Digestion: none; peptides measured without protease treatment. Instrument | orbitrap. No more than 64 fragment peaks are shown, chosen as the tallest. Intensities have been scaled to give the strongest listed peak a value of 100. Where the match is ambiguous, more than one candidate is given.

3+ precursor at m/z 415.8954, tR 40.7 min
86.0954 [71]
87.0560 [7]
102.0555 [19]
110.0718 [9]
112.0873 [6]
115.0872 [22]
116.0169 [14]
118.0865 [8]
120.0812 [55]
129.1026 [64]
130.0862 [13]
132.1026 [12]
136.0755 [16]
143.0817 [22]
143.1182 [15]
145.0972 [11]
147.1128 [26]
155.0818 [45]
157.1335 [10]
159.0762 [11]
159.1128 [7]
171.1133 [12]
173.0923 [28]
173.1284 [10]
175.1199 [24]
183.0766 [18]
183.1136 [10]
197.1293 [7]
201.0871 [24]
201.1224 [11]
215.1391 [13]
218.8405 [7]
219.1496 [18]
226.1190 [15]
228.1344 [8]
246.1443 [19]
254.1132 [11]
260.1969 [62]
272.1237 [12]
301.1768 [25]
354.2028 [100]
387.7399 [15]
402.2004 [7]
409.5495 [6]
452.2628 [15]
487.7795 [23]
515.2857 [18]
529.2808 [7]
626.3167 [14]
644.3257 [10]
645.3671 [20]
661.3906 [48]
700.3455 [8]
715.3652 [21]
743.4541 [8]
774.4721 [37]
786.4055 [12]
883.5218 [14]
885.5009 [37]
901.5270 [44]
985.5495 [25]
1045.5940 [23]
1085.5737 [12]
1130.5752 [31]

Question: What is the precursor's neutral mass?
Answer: The m/z less the proton mass (1.00728), all multiplied by 3, is 1244.664 Da.

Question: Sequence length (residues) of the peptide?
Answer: Peptide length = 12 residues.

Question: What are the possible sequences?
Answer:
- EAAAELSAKDLK	almost certain, 99%

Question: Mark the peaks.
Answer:
  147.1128 y1
  260.1969 y2
  661.3906 y6
  774.4721 y7
  387.7399 y7++
  452.2628 y8++
  487.7795 y9++
  1045.5940 y10
  201.0871 b2
  272.1237 b3
  129.1026 y1-H2O
  130.0862 y1-NH3
  885.5009 y8-H2O
  183.0766 b2-H2O
  254.1132 b3-H2O
  102.0555 a1
  173.0923 a2
  402.2004 internal SAKD
  86.0954 Imm-L/I

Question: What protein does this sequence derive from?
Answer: Parathymosin (PTMS, P20962), residues 7 to 18.

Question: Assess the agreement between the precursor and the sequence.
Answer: Against the calculated m/z of 415.8944, the error is +2.5 ppm.